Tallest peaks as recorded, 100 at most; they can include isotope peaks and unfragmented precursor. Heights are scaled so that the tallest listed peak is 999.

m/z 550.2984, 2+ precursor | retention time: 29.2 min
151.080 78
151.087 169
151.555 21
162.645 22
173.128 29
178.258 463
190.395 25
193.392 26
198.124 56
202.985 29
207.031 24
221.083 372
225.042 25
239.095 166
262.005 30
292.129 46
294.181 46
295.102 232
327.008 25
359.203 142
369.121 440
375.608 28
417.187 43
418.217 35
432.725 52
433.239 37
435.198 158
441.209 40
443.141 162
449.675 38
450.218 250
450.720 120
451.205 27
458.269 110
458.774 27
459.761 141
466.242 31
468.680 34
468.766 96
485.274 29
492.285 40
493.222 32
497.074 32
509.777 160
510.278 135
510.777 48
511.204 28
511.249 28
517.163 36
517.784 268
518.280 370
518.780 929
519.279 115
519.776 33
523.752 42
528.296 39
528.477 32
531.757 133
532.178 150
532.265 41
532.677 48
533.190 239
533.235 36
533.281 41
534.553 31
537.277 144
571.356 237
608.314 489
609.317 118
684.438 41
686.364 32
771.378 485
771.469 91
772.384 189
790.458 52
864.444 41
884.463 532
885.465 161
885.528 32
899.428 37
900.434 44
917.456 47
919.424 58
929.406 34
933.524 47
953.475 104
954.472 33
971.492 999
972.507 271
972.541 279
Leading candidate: KSLYAARQY
Certainty: 99%
Error: +0.0 ppm
Bonds covered: 8 of 8
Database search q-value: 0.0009
Measured neutral mass: 1098.582 Da
Order not fixed by the main ion series: none
Assignments: 466.242 -> y3 +RQY, 537.277 -> y4 +A, 608.314 -> y5 +A, 771.378 -> y6 +Y, 884.463 -> y7 +L, 971.492 -> y8 +S, 492.285 -> b4, 790.458 -> b7 +AAR, 459.761 -> b8++ +Q, 292.129 -> y2-H2O, 953.475 -> y8-H2O, 198.124 -> b2-H2O, 609.317 -> y5 13C, 772.384 -> y6 13C, 885.465 -> y7 13C, 954.472 -> y8-H2O 13C

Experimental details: Origin (species): Homo sapiens. Sample conditions: material: brain tumor tissue; clinical group: medulloblastoma; extract: HLA class I immunoprecipitation (W6/32). Measurement was carried out with no protease digestion. The peptide ions were fragmented by CID; the mass spectrometer was Orbitrap Fusion Lumos.